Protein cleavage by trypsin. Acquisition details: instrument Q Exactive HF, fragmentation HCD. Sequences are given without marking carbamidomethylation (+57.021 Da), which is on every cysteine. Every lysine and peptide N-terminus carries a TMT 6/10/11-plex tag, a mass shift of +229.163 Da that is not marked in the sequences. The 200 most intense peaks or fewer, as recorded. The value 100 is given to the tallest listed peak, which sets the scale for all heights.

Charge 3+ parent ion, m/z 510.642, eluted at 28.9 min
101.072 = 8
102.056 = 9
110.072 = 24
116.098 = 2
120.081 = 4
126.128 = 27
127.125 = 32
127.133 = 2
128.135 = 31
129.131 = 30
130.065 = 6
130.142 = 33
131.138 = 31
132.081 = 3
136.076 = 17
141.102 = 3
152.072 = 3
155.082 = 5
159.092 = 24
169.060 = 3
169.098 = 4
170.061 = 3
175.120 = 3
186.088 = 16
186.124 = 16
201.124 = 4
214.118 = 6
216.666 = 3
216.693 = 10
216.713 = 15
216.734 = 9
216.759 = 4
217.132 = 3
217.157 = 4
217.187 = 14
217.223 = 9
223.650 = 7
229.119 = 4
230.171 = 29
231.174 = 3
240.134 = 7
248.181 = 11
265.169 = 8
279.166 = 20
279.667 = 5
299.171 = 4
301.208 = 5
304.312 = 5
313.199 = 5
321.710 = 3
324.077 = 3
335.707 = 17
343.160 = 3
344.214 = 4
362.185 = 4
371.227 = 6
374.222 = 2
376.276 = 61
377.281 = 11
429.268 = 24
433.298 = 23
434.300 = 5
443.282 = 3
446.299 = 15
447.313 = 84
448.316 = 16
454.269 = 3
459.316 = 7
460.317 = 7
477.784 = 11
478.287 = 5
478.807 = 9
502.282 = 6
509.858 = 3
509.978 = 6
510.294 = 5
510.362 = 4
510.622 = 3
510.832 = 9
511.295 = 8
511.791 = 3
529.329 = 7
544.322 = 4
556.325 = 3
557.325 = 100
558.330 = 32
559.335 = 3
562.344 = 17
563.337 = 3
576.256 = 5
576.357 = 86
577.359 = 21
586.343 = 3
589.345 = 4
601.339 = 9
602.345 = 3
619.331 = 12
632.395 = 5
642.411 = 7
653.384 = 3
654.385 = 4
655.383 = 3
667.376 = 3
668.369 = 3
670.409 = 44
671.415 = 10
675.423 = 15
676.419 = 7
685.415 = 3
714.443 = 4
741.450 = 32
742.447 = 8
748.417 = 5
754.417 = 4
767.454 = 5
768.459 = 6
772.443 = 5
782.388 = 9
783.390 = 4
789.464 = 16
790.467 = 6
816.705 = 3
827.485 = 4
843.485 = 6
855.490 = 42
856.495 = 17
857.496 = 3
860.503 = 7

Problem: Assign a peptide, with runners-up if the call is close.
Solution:
1. AQQLANVEAK (confidence 0.99)

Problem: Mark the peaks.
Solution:
| m/z | ion |
|---|---|
| 376.276 | y1 |
| 447.313 | y2 |
| 576.357 | y3 |
| 675.423 | y4 |
| 789.464 | y5 |
| 860.503 | y6 |
| 301.208 | b1 |
| 429.268 | b2 |
| 557.325 | b3 |
| 670.409 | b4 |
| 741.450 | b5 |
| 855.490 | b6 |
| 772.443 | y5-NH3 |
| 843.485 | y6-NH3 |
| 653.384 | b4-NH3 |
| 529.329 | a3 |
| 642.411 | a4 |
| 186.088 | AN internal |
| 186.124 | NV-CO internal |
| 201.124 | VE-CO internal |
| 214.118 | NV internal |
| 229.119 | VE internal |
| 299.171 | LAN internal |
| 343.160 | NVE internal |
| 101.072 | imm(Q) |
| 102.056 | imm(E) |
| 230.171 | tag ion |
| 126.128 | reporter ion |
| 127.125 | reporter ion |
| 127.133 | reporter ion |
| 128.135 | reporter ion |
| 129.131 | reporter ion |
| 130.142 | reporter ion |
| 131.138 | reporter ion |
| 231.174 | tag ion iso1 |
| 377.281 | y1 iso1 |
| 448.316 | y2 iso1 |
| 558.330 | b3 iso1 |
| 559.335 | b3 iso2 |
| 577.359 | y3 iso1 |
| 671.415 | b4 iso1 |
| 742.447 | b5 iso1 |
| 790.467 | y5 iso1 |
| 856.495 | b6 iso1 |
| 857.496 | b6 iso2 |

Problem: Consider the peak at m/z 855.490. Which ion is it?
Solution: The peak at m/z 855.490 comes from b6, that is, the first 6 residues (AQQLAN), charge 1+.

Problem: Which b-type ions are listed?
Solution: b1, b2, b3, b4, b5 and b6.